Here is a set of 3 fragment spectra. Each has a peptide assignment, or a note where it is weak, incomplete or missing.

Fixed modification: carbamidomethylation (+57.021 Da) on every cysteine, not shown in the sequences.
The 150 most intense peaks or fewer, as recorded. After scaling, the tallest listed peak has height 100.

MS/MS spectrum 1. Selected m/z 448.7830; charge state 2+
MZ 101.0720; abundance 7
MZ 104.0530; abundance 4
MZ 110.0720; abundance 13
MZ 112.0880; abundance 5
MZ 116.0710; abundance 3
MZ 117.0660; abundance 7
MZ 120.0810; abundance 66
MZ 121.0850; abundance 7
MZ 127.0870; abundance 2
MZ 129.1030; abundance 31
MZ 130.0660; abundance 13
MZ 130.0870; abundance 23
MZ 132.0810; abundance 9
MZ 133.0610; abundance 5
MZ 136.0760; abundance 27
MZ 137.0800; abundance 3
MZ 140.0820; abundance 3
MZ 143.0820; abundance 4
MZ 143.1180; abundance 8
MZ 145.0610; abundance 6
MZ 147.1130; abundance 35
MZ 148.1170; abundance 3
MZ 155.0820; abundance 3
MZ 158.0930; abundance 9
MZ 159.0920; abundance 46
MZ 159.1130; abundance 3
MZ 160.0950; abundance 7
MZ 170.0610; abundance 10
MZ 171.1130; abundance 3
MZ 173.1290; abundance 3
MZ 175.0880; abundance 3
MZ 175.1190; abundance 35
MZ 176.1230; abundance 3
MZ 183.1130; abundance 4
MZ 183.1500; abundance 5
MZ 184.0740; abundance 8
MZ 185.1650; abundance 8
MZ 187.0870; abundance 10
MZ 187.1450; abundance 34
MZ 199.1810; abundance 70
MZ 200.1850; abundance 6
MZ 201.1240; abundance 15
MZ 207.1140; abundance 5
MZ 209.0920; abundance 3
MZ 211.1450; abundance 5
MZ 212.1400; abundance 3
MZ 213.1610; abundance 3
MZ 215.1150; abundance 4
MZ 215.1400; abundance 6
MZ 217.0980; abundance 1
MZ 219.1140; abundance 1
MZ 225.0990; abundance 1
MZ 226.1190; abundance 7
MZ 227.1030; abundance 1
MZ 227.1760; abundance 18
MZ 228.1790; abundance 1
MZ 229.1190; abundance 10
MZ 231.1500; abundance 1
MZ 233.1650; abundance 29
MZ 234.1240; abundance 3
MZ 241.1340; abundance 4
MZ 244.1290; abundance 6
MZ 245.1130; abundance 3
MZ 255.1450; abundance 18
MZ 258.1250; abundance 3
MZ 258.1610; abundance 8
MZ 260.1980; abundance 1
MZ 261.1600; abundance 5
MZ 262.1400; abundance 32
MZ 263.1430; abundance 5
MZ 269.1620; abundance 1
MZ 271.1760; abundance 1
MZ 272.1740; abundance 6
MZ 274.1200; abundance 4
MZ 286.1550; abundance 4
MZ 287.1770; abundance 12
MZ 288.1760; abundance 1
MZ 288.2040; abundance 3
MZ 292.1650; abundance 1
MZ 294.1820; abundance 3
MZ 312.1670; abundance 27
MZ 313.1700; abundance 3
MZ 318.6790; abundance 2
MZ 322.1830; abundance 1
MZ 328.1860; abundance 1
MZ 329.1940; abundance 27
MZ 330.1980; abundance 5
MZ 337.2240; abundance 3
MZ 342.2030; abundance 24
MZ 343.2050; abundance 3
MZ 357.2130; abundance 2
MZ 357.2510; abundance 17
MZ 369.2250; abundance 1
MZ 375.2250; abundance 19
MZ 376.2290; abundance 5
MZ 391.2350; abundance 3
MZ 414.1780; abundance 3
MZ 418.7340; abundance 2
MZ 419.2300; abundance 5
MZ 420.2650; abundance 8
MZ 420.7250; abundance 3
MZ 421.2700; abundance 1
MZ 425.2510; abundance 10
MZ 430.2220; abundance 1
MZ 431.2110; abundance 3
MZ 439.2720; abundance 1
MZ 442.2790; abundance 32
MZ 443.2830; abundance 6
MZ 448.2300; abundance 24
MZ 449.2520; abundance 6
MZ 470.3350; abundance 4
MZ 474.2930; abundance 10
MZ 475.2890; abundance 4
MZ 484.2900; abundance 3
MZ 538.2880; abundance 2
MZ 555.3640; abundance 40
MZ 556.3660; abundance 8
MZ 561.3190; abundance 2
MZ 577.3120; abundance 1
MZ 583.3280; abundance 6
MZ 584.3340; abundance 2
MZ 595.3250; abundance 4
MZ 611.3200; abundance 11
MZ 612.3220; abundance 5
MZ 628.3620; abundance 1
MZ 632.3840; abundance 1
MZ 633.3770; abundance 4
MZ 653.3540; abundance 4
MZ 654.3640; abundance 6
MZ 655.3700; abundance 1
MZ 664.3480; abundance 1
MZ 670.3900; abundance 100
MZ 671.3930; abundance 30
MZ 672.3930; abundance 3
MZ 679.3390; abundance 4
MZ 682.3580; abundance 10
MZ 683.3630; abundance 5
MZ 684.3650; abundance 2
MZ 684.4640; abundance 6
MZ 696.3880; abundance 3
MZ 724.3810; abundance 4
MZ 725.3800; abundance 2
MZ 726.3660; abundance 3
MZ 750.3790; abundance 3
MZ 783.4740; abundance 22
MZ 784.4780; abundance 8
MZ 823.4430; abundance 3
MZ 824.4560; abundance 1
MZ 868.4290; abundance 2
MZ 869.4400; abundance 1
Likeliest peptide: LLDILGPR (very strong)
Precursor mass error: +2.6 ppm
Share of listed intensity explained: 38%
Peaks accounted for:
175.1190  y1
272.1740  y2
329.1940  y3
442.2790  y4
555.3640  y5
670.3900  y6
783.4740  y7
227.1760  b2
342.2030  b3
158.0930  y1-NH3
255.1450  y2-NH3
312.1670  y3-NH3
425.2510  y4-NH3
199.1810  a2
112.0880  immonium R-NH3
176.1230  y1 isotope
200.1850  a2 isotope
228.1790  b2 isotope
313.1700  y3-NH3 isotope
330.1980  y3 isotope
343.2050  b3 isotope
443.2830  y4 isotope
556.3660  y5 isotope
671.3930  y6 isotope
672.3930  y6 2nd isotope
784.4780  y7 isotope

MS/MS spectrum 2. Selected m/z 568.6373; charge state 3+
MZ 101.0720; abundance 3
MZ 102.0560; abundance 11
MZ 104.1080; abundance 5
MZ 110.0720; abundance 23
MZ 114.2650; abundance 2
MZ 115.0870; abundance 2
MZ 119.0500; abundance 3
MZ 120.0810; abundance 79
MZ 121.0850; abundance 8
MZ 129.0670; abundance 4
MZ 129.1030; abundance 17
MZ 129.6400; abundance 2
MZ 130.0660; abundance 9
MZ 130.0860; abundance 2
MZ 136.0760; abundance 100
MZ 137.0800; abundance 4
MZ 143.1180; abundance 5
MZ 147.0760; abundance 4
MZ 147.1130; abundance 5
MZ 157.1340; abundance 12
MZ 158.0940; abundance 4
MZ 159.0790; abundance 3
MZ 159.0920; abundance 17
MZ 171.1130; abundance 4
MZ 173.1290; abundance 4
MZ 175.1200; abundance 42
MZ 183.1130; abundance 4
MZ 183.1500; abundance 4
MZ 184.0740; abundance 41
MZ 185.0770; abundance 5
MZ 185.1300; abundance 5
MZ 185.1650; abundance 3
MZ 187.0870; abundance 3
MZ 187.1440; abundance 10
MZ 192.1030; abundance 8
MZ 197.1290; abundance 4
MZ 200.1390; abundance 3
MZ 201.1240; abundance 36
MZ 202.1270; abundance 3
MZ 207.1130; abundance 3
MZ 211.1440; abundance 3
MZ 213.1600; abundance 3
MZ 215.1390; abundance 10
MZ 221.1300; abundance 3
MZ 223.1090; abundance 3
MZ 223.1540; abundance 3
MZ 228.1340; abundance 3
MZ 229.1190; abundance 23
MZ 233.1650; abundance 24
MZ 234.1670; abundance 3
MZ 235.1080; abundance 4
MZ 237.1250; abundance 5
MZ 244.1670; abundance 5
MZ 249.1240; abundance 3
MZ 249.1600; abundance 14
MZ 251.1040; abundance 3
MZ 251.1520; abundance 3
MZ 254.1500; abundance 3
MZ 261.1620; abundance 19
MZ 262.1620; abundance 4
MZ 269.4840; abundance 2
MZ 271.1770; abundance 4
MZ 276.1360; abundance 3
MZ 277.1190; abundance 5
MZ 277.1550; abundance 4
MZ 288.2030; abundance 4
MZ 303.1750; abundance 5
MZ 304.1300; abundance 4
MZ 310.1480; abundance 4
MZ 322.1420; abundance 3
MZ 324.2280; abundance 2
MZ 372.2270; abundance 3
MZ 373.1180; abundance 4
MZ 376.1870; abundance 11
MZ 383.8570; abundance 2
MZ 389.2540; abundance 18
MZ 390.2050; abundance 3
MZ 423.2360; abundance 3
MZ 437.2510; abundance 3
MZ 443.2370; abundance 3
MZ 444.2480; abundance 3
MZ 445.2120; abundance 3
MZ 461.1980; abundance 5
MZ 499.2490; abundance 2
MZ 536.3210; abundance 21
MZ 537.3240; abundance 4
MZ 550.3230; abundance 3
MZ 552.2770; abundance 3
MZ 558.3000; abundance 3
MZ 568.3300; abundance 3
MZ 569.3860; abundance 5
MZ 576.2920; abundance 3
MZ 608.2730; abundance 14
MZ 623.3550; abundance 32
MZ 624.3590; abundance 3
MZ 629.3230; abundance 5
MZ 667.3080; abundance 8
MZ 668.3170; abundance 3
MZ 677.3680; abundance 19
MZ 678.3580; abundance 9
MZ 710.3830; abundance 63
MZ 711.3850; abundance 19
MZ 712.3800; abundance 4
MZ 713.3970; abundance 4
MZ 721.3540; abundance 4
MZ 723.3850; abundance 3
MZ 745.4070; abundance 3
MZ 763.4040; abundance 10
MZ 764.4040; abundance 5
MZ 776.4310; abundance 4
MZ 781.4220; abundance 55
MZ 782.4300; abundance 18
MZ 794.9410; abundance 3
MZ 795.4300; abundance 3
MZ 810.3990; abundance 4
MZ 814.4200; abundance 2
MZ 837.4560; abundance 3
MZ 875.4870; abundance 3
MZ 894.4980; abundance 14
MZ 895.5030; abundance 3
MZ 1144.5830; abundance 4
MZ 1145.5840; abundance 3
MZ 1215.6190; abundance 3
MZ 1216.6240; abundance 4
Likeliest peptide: VEFLASYLASSFTLR (very strong)
Precursor mass error: -1.7 ppm
Share of listed intensity explained: 67%
Peaks accounted for:
175.1200  y1
288.2030  y2
389.2540  y3
536.3210  y4
623.3550  y5
710.3830  y6
781.4220  y7
894.4980  y8
1144.5830  y10
1215.6190  y11
229.1190  b2
376.1870  b3
810.3990  b7
158.0940  y1-NH3
271.1770  y2-NH3
372.2270  y3-NH3
303.1750  y5-H2O^2+
763.4040  y7-H2O
629.3230  b6-H2O
201.1240  a2
157.1340  int LA-CO
185.1300  int LA
187.1440  int TL-CO
197.1290  int TL-H2O
207.1130  int SF-CO
215.1390  int TL
221.1300  int FT-CO
223.1090  int SY-CO
233.1650  int FL-CO
235.1080  int SF
249.1240  int FT
249.1600  int YL-CO
251.1040  int SY
261.1620  int FL
277.1190  int EF
277.1550  int YL
304.1300  int ASY-H2O
322.1420  int ASY
390.2050  int EFL
102.0560  immonium E
120.0810  immonium F
136.0760  immonium Y
121.0850  immonium F isotope
137.0800  immonium Y isotope
202.1270  a2 isotope
234.1670  int FL-CO isotope
537.3240  y4 isotope
624.3590  y5 isotope
711.3850  y6 isotope
764.4040  y7-H2O isotope
782.4300  y7 isotope
895.5030  y8 isotope
1145.5840  y10 isotope
1216.6240  y11 isotope

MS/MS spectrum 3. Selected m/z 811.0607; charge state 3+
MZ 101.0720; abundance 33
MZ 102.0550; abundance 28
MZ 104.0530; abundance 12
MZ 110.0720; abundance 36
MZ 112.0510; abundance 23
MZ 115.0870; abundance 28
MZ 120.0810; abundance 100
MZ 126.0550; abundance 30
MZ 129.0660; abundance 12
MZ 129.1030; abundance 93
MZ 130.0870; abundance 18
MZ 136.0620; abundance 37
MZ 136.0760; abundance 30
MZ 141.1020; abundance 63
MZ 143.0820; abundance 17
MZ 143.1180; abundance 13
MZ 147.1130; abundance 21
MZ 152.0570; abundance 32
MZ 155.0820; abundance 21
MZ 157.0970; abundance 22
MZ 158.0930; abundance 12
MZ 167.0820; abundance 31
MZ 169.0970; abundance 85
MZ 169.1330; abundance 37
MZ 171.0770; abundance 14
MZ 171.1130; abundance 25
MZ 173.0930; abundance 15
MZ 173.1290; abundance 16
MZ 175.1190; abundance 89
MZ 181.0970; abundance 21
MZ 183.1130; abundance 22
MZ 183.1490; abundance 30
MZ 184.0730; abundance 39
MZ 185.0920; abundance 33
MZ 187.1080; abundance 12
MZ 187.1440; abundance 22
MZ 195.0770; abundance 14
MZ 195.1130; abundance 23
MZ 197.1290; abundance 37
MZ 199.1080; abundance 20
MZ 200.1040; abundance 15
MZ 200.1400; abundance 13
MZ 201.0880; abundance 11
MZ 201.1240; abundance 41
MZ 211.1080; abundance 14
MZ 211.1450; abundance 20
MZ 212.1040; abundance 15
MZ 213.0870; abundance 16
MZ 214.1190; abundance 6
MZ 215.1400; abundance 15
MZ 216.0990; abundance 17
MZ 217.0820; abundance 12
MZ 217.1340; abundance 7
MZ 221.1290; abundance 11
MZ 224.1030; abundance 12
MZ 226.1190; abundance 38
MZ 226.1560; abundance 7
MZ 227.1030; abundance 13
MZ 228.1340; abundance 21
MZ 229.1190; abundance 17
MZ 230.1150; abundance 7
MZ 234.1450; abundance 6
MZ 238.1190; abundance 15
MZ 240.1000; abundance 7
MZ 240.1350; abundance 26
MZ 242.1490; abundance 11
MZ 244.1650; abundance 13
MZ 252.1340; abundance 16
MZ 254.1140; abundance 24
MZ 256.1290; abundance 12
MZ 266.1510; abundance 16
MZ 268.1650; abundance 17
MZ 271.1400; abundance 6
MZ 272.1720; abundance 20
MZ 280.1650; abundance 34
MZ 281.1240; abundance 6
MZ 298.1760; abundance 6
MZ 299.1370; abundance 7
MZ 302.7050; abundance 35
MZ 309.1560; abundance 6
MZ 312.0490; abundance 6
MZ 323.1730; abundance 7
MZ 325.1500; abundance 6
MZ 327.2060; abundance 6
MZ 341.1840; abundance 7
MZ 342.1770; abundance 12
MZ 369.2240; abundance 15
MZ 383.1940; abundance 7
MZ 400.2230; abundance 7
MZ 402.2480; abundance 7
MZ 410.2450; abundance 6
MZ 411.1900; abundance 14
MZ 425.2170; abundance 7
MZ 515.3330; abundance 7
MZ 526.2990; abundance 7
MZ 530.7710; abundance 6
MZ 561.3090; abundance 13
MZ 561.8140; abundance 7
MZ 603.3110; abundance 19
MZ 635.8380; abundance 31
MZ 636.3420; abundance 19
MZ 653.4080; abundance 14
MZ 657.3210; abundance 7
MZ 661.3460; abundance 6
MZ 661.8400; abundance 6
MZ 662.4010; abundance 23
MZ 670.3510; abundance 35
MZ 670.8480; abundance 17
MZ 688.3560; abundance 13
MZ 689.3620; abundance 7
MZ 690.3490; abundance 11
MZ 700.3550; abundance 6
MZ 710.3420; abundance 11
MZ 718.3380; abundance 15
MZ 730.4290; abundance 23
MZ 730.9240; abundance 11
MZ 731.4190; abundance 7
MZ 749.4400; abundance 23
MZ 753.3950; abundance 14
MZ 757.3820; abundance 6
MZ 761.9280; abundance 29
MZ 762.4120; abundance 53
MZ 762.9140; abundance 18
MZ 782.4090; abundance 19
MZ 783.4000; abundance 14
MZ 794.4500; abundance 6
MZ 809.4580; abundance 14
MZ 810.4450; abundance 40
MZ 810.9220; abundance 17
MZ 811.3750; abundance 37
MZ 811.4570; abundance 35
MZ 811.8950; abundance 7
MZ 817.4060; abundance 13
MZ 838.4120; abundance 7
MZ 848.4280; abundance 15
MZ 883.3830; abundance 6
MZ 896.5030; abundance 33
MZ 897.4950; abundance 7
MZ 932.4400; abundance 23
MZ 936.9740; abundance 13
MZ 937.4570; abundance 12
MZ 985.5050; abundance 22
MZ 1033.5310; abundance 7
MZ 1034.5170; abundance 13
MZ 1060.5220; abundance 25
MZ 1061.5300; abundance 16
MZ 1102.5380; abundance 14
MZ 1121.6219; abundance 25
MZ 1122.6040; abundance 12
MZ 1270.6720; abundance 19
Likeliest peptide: AAAQLSSQSST(+79.97)PTPQFSFIQVR (very weak); alternatively AAAQLSSQSSTPT(+79.97)PQFSFIQVR (very weak); alternatively AAAQLS(+79.97)SQSSTPTPQFSFIQVR (very weak); alternatively AAAQLSSQSS(+79.97)TPTPQFSFIQVR (very weak)
Peaks accounted for under the best match:
175.1190  y1
402.2480  y3
515.3330  y4
662.4010  y5
749.4400  y6
896.5030  y7
1121.6219  y9
561.3090  y9^2+
143.0820  b2
214.1190  b3
342.1770  b4
757.3820  b8
158.0930  y1-NH3
603.3110  y10-NH3^2+
325.1500  b4-NH3
115.0870  a2
101.0720  immonium Q
120.0810  immonium F
561.8140  y9^2+ isotope

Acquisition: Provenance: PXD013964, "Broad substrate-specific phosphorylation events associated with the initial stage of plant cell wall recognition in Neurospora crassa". Species sampled: Neurospora crassa. Cleaved with trypsin. Instrument | Q Exactive.